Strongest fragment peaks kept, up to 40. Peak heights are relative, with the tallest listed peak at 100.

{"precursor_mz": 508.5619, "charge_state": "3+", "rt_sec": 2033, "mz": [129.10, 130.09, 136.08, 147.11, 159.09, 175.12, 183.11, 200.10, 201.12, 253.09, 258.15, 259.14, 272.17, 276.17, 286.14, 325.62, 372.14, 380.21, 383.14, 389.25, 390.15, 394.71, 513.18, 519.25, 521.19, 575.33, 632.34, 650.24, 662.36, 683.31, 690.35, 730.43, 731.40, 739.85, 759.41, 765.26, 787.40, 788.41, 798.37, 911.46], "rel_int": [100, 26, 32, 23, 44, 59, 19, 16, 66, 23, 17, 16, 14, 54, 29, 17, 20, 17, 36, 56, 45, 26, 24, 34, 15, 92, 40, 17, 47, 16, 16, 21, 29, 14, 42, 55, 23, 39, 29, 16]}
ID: DHHMEDPSWITR, 99%
Chemical formula: C65H94N20O21S
Error: +1.0 ppm
Bonds covered: 10 of 11
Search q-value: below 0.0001
Species: Mus musculus
Precursor neutral mass: 1522.664 Da
Explained peaks: y1 at 175.12 | y2 at 276.17 | y3 at 389.25 | y4 at 575.33 | y5 at 662.36 | y6 at 759.41 | y6++ at 380.21 | b2 at 253.09 | b3 at 390.15 | b4 at 521.19 | b5 at 650.24 | b5++ at 325.62 | b6 at 765.26 | b6++ at 383.14 | y2-NH3 at 259.14 | b3-H2O at 372.14 | int HMED at 513.18 | imm(W) at 159.09

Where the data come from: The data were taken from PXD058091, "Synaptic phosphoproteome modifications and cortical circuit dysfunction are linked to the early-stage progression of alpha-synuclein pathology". Derived from Mus musculus. Sample conditions: strain: C57; material: sensorimotor cortex homogenate; treatment: alpha-synuclein preformed fibrils; time: 3 months post-injection; extract: phosphopeptide enrichment (PolyMAC). Digestion: trypsin. Measured on Orbitrap Fusion Lumos (HCD).